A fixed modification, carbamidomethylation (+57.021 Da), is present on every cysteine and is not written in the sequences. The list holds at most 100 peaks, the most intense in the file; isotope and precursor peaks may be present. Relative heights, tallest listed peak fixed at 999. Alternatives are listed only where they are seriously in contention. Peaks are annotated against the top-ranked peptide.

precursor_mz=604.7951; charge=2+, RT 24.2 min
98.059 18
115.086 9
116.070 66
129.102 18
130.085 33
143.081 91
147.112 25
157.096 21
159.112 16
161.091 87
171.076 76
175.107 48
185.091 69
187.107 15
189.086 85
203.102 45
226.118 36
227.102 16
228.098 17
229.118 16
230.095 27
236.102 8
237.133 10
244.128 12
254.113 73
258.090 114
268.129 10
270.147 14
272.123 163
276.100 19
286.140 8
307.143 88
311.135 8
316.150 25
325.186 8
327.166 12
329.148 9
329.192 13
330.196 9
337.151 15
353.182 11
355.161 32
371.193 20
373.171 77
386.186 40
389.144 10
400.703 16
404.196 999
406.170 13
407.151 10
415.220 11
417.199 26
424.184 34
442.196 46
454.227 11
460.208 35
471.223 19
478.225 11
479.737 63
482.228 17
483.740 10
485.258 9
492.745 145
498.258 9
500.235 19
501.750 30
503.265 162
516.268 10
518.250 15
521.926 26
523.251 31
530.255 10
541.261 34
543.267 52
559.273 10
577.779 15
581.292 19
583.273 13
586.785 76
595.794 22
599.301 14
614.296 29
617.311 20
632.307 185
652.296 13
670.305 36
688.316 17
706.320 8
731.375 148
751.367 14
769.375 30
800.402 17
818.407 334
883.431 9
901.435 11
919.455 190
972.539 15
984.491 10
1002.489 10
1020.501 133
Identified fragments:
147.11 y1
307.14 y2
404.20 y3
503.27 y4
632.31 y5
731.38 y6
818.41 y7
919.46 y8
1020.50 y9
189.09 b2
706.32 b7
129.10 y1-18
130.09 y1-17
386.19 y3-18
614.30 y5-18
800.40 y7-18
400.70 y7-18(2+)
1002.49 y9-18
501.75 y9-18(2+)
171.08 b2-18
272.12 b3-18
373.17 b4-18
460.21 b5-18
559.27 b6-18
688.32 b7-18
161.09 a2
595.79 parent-18(2+)
159.11 internal SV-28
175.11 internal TT-28
185.09 internal TT-18
187.11 internal SV
203.10 internal TT
229.12 internal VE
230.10 internal PC-28
258.09 internal PC
316.15 internal SVE
415.22 internal SVEV
417.20 internal TSVE
Peptide: STTTSVEVPCK
Confidence in the match: near certain
Other possibilities: none close
Modifications: only the fixed ones | Formula: C49H85N13O20S | Mass error: +0.2 ppm | Matched intensity: 70% | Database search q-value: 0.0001 | Source protein: CBM20 domain-containing protein (KIW84_021965, A0A9D5B621) | Position in protein: 67-77 | Species: Pisum sativum

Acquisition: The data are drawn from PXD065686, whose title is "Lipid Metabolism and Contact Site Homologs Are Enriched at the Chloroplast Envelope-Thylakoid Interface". This sample is of Lathyrus oleraceus origin. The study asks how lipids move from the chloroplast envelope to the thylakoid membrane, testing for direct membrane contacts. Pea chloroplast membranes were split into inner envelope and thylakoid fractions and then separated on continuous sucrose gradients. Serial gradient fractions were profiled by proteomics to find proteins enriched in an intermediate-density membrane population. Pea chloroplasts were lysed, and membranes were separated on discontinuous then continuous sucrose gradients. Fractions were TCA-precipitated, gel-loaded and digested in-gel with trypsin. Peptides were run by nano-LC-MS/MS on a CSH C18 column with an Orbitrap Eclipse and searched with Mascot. Sample conditions: material: chloroplast membrane fraction; extract: sucrose gradient membrane fraction, in-gel tryptic digest. Proteolysis was carried out with trypsin. Instrument for these spectra: Orbitrap Eclipse.